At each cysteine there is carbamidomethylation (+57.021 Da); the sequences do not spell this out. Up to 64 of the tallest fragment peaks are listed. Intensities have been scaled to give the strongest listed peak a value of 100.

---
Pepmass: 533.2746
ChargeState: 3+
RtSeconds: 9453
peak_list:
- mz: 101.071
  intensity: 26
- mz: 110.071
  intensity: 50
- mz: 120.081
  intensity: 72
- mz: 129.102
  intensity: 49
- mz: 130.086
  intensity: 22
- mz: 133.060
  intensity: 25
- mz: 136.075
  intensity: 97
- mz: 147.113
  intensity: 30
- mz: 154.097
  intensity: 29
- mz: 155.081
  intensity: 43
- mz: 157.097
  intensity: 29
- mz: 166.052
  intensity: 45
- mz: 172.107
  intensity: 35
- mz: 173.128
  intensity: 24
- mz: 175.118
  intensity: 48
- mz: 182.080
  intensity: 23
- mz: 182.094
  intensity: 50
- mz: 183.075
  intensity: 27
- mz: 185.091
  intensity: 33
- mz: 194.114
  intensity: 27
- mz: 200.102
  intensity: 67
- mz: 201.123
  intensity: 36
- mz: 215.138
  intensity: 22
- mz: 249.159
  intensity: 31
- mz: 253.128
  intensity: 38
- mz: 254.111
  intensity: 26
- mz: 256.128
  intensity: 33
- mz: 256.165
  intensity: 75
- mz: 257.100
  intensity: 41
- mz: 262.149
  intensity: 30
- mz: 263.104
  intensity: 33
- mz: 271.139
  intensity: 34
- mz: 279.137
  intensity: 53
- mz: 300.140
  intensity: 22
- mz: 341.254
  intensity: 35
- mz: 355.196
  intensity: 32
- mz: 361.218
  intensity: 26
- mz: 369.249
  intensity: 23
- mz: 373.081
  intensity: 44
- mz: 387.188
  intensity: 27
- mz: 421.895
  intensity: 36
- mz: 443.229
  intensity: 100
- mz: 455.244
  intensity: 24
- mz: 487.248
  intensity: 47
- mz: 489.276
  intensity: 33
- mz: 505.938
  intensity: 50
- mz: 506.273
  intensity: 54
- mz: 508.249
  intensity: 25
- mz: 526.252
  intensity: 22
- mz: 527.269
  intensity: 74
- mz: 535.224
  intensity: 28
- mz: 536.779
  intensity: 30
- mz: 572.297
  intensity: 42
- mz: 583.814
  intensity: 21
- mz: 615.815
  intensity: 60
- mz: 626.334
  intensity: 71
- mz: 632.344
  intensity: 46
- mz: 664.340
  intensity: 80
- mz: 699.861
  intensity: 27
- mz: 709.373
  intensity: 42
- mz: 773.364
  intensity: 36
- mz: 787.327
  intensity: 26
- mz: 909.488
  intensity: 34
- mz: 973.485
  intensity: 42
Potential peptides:
  QAAPSAVSIM[Oxidation]HQVSR (very strong)
Mods: oxidation on M10; Molecular formula: C66H112N22O22S; Bond coverage: 12 of 14; Source protein: Ephrin type-B receptor 2 (EPHB2, P29323); Residues: 433-447; Organism: Homo sapiens; Neutral mass: 1596.802 Da; Residues the ladder does not order: Q1-A2, S8-I9
Fragment assignments: 443.229: y12³⁺; 664.340: y12²⁺; 527.269: precursor-H2O³⁺; 626.334: y5; 200.102: b2; 615.815: y11²⁺; 110.071: immonium H; 182.094: b2-H2O; 175.118: y1; 487.248: y8²⁺; 632.344: y12-CH4SO²⁺; 973.485: y8; 709.373: y6-CH4SO; 572.297: y10²⁺; 253.128: b3-H2O; 201.123: int. SI; 773.364: y6; 172.107: a2; 909.488: y8-CH4SO; 271.139: b3; 185.091: int. PS; 489.276: y4; 256.128: int. APS; 355.196: int. PSAV; 536.779: y9²⁺; 262.149: y2; 157.097: int. PS-CO; 699.861: y13²⁺; 387.188: y6²⁺; 183.075: b2-NH3; 254.111: b3-NH3; 101.071: a1; 361.218: y3; 508.249: b6-H2O; 455.244: y8-CH4SO²⁺; 173.128: int. SI-CO; 583.814: y11-CH4SO²⁺

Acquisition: The sample was taken from Homo sapiens. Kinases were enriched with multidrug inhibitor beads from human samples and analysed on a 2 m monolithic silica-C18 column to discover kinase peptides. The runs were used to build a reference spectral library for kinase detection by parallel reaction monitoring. Conditions of this sample: extract: multidrug inhibitor bead kinase enrichment; method: 2 m monolithic silica-C18 column, Q Exactive. The peptide ions were fragmented by HCD.